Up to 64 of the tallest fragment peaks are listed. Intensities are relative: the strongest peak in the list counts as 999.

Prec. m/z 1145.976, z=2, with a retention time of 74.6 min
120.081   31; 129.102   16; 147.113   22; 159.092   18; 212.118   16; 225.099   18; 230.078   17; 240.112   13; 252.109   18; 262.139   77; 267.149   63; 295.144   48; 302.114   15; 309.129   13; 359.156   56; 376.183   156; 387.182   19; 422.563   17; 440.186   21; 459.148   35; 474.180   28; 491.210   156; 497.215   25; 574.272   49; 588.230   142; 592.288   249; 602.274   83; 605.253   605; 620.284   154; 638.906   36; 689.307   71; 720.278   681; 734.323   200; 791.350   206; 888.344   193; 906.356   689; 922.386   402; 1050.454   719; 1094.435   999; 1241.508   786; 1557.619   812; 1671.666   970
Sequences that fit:
  FFTSHNGMQFSTWDNDNDK (firm, 99%)
PTMs: none
Elemental formula: C100H135N27O34S
Theoretical neutral mass: 2289.9385 Da
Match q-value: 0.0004
Source protein: Fibrinogen gamma chain (FGG, P02679)
Residues: 329-347
Residues whose order the peaks leave open: T3-H5, S11-T12
Explained peaks: 120.081 imm(F); 129.102 y1-H2O; 147.113 y1; 159.092 imm(W); 225.099 int. SH; 230.078 int. DN; 252.109 int. HN; 262.139 y2; 267.149 a2; 295.144 b2; 302.114 int. WD; 309.129 int. HNG; 359.156 y3-NH3; 376.183 y3; 440.186 int. TSHN; 459.148 int. DNDN; 474.180 y4-NH3; 491.210 y4; 588.230 y5-NH3; 592.288 a5; 602.274 b5-H2O; 605.253 y5; 620.284 b5; 720.278 y6; 734.323 b6; 791.350 b7; 888.344 y7-H2O; 906.356 y7; 922.386 b8; 1050.454 b9; 1094.435 y9; 1241.508 y10; 1557.619 y13; 1671.666 y14

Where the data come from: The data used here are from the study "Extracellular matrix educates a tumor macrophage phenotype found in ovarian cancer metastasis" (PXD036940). The sample was taken from Homo sapiens. Enzyme used for proteolysis: trypsin. The instrument used was Q Exactive.